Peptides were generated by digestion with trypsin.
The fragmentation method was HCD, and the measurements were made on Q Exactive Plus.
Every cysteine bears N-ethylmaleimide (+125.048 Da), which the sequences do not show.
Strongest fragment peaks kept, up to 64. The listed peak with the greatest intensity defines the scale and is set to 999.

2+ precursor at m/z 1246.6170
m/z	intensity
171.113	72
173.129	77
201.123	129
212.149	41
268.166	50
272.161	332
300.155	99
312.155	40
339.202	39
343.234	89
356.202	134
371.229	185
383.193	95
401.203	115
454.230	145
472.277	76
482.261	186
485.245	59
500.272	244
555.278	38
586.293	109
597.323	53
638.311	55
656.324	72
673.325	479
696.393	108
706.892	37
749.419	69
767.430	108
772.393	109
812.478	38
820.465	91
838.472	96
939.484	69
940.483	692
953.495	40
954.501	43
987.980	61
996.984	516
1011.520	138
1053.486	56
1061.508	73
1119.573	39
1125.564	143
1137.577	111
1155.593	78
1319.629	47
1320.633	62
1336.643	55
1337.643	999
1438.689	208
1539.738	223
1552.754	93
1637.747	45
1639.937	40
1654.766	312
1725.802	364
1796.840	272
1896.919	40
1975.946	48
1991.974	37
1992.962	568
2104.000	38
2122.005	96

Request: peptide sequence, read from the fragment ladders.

The neutral mass calculated from the precursor m/z 1246.6170 and charge 2+ is 2491.219 Da.

Reading from the C-terminal end, the y series starts at water plus a proton (19.018):
y ion 212.149: +193.131 = residues not identified by this step
y ion 356.202: +144.053 = a gap that may be G + S (this step gives no order)
y ion 485.245: +129.043 = E
y ion 586.293: +101.048 = T
y ion 673.325: +87.032 = S
y ion 772.393: +99.068 = V
y ion 940.483: +168.090 = a gap that may be A + P (this step gives no order)
y ion 1011.520: +71.037 = A
y ion 1125.564: +114.044 = N
y ion 1337.643: +212.079 = a gap that may be D + P (this step gives no order)
y ion 1438.689: +101.046 = T
y ion 1539.738: +101.049 = T
y ion 1654.766: +115.028 = D
y ion 1725.802: +71.036 = A
y ion 1796.840: +71.038 = A
y ion 1992.962: +196.122 = a gap that may be P + V (this step gives no order)
y ion 2122.005: +129.043 = E
Delta (MH+ - last y): 370.22 = residues not identified by this step

In the b series, reading runs from the N-terminus and begins at a proton (1.007):
b2 201.123: +200.116 = a gap that may be L/I + S, or T + V (this step gives no order)
b3 272.161: +71.038 = A
b4 371.229: +99.068 = V
b5 500.272: +129.043 = E
b6 597.323: +97.051 = P
b7 696.393: +99.070 = V
b8 767.430: +71.037 = A
b9 838.472: +71.042 = A
b10 953.495: +115.023 = D
b12 1155.593: +202.098 = a mass that would fit T + T
b ion 1552.754: +397.161 = residues not identified by this step

What the steps support is {200.116}AVEPVAADTT{212.079}NA{168.090}VSTE{144.053}{193.131}; they leave the rest open.

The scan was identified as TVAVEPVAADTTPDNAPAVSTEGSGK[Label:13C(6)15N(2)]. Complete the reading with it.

200.116: TV, 200.116 by calculation
212.079: PD, 212.080 by calculation
168.090: PA, 168.090 by calculation
144.053: GS, 144.053 by calculation
193.131: GK[Label:13C(6)15N(2)], 193.131 by calculation
The whole peptide comes to 2491.217 Da, against 2491.219 measured.

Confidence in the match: almost certain
Marked peaks: 171.11: internal VA; 173.13: a2; 201.12: b2; 212.15: y2; 268.17: internal PVA; 272.16: b3; 300.16: internal AVE; 339.20: internal PVAA; 343.23: a4; 356.20: y4; 371.23: b4; 454.23: internal PVAAD; 472.28: a5; 482.26: b5-H2O; 485.25: y5; 500.27: b5; 555.28: internal PVAADT; 586.29: y6; 597.32: b6; 673.33: y7; 696.39: b7; 749.42: b8-H2O; 767.43: b8; 772.39: y8; 838.47: b9; 940.48: y10; 953.50: b10; 954.50: b10 M+1; 987.98: y21-H2O++; 996.98: y21++; 1011.52: y11; 1061.51: y22++; 1125.56: y12; 1137.58: b12-H2O; 1155.59: b12; 1319.63: y14-H2O; 1320.63: y14-H2O M+1; 1337.64: y14; 1438.69: y15; 1539.74: y16; 1552.75: b16; 1637.75: y17-NH3; 1654.77: y17; 1725.80: y18; 1796.84: y19; 1975.95: y21-NH3; 1992.96: y21; 2104.00: y22-H2O; 2122.01: y22